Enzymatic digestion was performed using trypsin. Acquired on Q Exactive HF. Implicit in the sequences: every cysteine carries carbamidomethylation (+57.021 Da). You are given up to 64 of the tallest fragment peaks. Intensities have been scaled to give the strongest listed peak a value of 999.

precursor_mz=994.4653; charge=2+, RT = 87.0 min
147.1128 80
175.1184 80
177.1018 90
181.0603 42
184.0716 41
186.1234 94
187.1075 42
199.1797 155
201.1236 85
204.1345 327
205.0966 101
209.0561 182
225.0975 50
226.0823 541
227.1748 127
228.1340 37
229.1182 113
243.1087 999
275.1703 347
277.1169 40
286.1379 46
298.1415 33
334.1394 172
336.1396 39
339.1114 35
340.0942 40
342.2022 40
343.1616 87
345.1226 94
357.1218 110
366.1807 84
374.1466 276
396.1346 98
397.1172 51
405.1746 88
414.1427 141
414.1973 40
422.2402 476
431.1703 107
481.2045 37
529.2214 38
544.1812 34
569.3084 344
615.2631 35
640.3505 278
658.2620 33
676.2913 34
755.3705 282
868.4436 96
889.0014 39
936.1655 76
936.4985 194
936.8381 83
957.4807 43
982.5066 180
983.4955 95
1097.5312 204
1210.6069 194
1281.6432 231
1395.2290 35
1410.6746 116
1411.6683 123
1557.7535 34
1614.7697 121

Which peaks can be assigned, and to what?
b2 (243.1087); b2-NH3 (226.0823); y4 (422.2402); y3 (275.1703); y5 (569.3084); y2 (204.1345); y7 (755.3705); y6 (640.3505); b3 (374.1466); y12 (1281.6432); y10 (1097.5312); y11 (1210.6069); y9 (982.5066); int(GFE) (334.1394); b4-NH3 (414.1427); y13 13C (1411.6683); y15 (1614.7697); y13 (1410.6746); int(LD) (229.1182); b3-NH3 (357.1218); b4 (431.1703); int(GF) (205.0966); y8 (868.4436); y2-H2O (186.1234); int(GF-CO) (177.1018); int(GFEA) (405.1746); int(LDN) (343.1616); int(LD-CO) (201.1236); int(AFF) (366.1807); y1 (147.1128); b2-H2O (225.0975); y2-NH3 (187.1075); int(FE) (277.1169); int(ALDN) (414.1973); int(MGF) (336.1396); int(DAFF) (481.2045); int(NI) (228.1340); y14 (1557.7535)

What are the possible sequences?
NQMGFEALDNIDAFFAGK - secure

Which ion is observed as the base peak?
The peak at m/z 243.1087 is assigned to b2, which represents the first 2 residues (NQ), charge 1+.